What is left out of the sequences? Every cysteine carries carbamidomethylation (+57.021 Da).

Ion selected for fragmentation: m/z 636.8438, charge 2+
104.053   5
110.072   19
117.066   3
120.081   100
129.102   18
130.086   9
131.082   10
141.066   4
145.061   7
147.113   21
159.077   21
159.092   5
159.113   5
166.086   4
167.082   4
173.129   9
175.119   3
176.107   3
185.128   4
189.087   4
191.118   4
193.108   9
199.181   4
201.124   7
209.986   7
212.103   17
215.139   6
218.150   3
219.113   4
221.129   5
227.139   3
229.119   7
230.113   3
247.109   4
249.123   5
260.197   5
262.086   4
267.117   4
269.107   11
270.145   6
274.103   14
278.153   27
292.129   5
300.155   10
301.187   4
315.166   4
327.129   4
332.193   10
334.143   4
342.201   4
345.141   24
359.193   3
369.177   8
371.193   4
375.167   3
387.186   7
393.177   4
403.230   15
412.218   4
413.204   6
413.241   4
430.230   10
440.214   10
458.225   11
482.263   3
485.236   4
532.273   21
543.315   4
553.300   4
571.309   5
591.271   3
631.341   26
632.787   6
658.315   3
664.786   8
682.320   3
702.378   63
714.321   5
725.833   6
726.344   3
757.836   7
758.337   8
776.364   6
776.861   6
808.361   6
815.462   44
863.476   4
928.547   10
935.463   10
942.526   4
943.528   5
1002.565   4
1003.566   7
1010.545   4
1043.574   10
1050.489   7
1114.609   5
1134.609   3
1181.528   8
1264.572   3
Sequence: ASADLLAVEANAK (almost certain)
Modified residues: none; Monoisotopic mass: 1271.6721 Da; Error: +0.7 ppm; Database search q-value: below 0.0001; Protein match: Pantothenate synthetase (panC, Q0K7I6); Residues: 216-228
Annotated peaks:
129.102 y1-18
130.086 y1-17
131.082 a2
141.066 b2-18
147.113 y1
159.077 b2
185.128 internal-LA
201.124 y2-17
212.103 b3-18
218.150 y2
229.119 internal-DL
230.113 b3
274.103 internal-SAD
300.155 internal-ADL
315.166 y3-17
327.129 b4-18
332.193 y3
342.201 internal-DLL
345.141 b4
371.193 internal-AVEA
387.186 internal-SADL
403.230 y4
413.241 internal-ADLL
430.230 a5
440.214 b5-18
458.225 b5
532.273 y5
543.315 a6
553.300 b6-18
571.309 b6
631.341 y6
702.378 y7
815.462 y8
928.547 y9
1043.574 y10
1114.609 y11
Probably co-isolated: SGFTSVM(ox)MDGSLREDMK/3 at m/z 636.28, with b2 145.061, y2 278.153, b3 292.129, b4 393.177, y8 935.463, y9 1050.489, y10 1181.528

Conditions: The analysed material came from Cupriavidus necator H16. The protease here was trypsin. Instrument = Q Exactive HF; fragmentation = HCD.